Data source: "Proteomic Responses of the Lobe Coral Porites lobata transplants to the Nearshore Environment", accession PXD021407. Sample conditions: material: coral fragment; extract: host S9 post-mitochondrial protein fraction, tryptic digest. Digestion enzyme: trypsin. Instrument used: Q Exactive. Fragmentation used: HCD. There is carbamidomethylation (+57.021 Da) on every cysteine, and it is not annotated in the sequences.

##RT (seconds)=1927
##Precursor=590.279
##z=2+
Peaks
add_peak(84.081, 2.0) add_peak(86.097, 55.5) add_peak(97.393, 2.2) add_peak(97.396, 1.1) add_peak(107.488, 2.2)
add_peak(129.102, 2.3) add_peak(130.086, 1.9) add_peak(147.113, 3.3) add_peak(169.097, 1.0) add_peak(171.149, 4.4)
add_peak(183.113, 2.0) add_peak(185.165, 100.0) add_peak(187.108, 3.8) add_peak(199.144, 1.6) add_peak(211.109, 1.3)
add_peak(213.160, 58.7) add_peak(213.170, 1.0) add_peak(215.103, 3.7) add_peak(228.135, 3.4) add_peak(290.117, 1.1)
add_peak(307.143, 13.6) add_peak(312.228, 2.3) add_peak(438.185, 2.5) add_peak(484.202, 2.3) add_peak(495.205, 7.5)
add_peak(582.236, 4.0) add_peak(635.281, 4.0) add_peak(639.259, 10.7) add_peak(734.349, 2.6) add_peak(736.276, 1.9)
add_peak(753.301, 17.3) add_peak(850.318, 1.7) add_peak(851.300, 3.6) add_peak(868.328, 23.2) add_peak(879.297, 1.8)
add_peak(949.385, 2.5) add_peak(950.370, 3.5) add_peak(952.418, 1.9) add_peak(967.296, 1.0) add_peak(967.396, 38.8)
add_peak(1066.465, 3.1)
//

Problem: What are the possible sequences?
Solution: INSMVVDNCK
Estimated probability: 99%
Alternatives: n/a

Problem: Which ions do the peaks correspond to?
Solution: {"84.081": "imm(K-17)", "86.097": "imm(L/I)", "129.102": "y1-18", "130.086": "y1-17", "147.113": "y1", "211.109": "b2-17", "228.135": "b2", "290.117": "y2-17", "307.143": "y2", "635.281": "y5", "734.349": "y6", "952.418": "y8", "1066.465": "y9"}

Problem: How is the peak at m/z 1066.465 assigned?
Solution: The peak at m/z 1066.465 is assigned to y9, which represents the last 9 residues (NSMVVDNCK), charge 1+.

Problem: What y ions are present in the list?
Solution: y1, y2, y5, y6, y8 and y9.